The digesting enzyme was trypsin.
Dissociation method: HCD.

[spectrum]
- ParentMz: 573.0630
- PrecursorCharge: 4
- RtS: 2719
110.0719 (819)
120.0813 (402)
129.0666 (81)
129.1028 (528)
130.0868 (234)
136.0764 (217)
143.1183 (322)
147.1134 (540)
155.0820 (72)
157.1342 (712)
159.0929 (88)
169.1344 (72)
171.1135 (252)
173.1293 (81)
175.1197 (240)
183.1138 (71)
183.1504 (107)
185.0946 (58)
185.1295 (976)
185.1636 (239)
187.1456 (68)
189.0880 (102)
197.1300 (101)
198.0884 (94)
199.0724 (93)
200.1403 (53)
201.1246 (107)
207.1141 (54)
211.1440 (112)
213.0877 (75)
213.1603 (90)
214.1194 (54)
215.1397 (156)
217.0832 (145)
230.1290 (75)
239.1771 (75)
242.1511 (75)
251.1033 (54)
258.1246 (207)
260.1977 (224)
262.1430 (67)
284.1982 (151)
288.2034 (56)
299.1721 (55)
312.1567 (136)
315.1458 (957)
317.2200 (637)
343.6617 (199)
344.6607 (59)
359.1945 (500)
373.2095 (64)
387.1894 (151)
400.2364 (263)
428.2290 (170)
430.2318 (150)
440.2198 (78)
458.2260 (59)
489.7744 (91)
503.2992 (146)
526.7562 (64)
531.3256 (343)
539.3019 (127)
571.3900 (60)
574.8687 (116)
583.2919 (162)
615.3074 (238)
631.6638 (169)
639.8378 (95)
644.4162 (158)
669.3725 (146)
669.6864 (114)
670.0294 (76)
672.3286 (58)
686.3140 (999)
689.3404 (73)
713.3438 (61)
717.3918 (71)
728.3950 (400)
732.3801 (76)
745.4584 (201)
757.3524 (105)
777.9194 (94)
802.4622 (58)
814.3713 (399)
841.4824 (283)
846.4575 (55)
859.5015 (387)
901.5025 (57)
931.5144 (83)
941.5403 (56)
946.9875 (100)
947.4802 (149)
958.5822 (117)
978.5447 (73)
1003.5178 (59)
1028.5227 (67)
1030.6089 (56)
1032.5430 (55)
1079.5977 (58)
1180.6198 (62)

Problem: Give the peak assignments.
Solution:
- b(2), 185.1295
- immonium H, 110.0719
- a(2), 157.1342
- y(1), 147.1134
- y(1)-H2O, 129.1028
- y(3), 359.1945
- immonium F, 120.0813
- y(7), 728.3950
- y(8), 841.4824
- y(6), 615.3074
- y(1)-NH3, 130.0868
- y(19)³⁺, 631.6638
- b(3), 284.1982
- y(4), 430.2318
- y(19)²⁺, 946.9875
- y(15)²⁺, 777.9194
- y(9)²⁺, 489.7744
- y(9), 978.5447
- y(2), 262.1430
- y(11), 1180.6198
- y(20)²⁺, 1003.5178
- y(10), 1079.5977
- IGQ internal, 299.1721
- y(16)²⁺, 846.4575

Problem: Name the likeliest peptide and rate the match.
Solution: IAVLGGSHGGFLTTHLIGQAPDK
ID confidence: 0.99
Other candidates: none
Probably mixed in: LAVNTIGSLVR (2+), giving y(1) 175.1197, y(5) 531.3256, y(6) 644.4162, y(7) 745.4584, y(8) 859.5015